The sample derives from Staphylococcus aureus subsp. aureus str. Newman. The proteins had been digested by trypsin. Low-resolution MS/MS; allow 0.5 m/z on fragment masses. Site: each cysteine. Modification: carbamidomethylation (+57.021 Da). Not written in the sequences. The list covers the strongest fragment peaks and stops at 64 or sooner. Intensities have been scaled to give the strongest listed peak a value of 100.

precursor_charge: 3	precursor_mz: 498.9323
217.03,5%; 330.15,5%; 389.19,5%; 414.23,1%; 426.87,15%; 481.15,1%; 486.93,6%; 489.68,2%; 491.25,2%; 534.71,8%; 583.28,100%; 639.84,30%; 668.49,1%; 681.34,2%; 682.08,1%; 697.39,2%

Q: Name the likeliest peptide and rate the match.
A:
1. TDLPSFR[Label:13C(6)15N(4)]PGDTLR[Label:13C(6)15N(4)] | 0.99

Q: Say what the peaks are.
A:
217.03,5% b2; 330.15,5% b3; 389.19,5% y10 3+; 414.23,1% ?; 426.87,15% y11 3+ or b4; 481.15,1% ?; 486.93,6% ?; 489.68,2% ?; 491.25,2% ?; 534.71,8% y9 2+; 583.28,100% y10 2+; 639.84,30% y11 2+; 668.49,1% ?; 681.34,2% ?; 682.08,1% ?; 697.39,2% y12 2+

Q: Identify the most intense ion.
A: The ion y10 2+ accounts for m/z 583.28: the last 10 residues (PSFRPGDTLR), charge 2+.

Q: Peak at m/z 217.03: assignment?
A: Identity of m/z 217.03: b2 - the first 2 residues (TD), charge 1+.

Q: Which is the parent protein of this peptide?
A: Large ribosomal subunit protein bL19 (rplS, A6QGE1), residues 17 to 29.